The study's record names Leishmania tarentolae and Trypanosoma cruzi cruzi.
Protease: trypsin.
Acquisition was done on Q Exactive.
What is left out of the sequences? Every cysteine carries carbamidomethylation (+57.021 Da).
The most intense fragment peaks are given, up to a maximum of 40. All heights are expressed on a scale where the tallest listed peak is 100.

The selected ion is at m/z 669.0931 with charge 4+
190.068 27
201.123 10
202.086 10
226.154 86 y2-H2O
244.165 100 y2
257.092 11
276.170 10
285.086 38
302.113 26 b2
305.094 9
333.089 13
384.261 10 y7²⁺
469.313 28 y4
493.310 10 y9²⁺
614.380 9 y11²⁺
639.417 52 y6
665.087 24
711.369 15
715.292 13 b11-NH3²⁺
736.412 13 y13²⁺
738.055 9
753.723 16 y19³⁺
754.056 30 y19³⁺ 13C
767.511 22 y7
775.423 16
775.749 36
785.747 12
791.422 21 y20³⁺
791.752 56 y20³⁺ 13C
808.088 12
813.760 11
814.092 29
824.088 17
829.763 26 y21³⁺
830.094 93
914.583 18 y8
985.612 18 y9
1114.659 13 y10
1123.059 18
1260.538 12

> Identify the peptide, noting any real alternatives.
WDLQMREGWDELEAFKGLPKPK (confidence 0.99)

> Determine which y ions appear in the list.
y2, y4, y6, y7, y8, y9, y10, y11, y13, y19, y20 and y21.

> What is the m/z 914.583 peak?
For m/z 914.583, the assignment is y8: the last 8 residues (FKGLPKPK), charge 1+.

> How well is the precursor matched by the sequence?
Error +0.4 ppm vs. calculated m/z 669.0928.